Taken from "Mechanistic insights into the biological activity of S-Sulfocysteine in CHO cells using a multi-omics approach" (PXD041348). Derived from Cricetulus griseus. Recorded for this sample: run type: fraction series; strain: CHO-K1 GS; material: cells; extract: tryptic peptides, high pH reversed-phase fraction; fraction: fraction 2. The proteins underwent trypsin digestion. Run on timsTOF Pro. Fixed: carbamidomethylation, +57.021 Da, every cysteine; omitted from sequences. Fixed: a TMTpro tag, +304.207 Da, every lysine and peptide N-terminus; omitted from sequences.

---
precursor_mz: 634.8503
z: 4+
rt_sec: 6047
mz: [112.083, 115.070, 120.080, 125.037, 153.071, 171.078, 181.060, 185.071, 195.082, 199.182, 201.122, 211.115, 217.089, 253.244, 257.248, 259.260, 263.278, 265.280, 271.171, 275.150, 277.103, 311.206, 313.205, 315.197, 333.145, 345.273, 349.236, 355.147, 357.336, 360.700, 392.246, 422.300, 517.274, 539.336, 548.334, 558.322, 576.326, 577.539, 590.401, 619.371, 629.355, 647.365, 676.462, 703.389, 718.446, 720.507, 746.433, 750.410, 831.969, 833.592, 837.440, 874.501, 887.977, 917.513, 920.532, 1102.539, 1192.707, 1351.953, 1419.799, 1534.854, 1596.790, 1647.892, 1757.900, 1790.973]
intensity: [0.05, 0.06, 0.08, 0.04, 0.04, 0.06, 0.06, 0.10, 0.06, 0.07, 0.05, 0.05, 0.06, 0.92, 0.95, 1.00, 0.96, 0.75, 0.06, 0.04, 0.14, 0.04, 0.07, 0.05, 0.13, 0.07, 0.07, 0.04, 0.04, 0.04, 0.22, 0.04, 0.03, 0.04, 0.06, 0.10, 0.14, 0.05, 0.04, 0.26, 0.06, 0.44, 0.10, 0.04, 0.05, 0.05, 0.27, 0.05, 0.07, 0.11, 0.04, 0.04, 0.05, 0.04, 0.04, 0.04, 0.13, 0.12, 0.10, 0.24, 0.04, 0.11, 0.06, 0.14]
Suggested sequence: SPSAVQQDNLDEDLIRK (confidence 0.99)
Modified residues: only the fixed ones
Elemental formula: C96[13C]14H184N26[15N]4O37
Calculated mass: 2535.3790 Da
Backbone bonds with an ion: 11 of 16
Taxon: Cricetulus griseus
Observed mass: 2535.372 Da
Labelled peaks: {"b1": 392.246, "y6++": 539.336, "a3": 548.334, "b3-H2O": 558.322, "b3": 576.326, "y2-NH3": 590.401, "a4": 619.371, "b4-H2O": 629.355, "b4": 647.365, "a5": 718.446, "y3": 720.507, "b5": 746.433, "y11++": 831.969, "y4": 833.592, "b6": 874.501, "y7": 1192.707, "y9": 1419.799, "y10": 1534.854, "y12": 1790.973}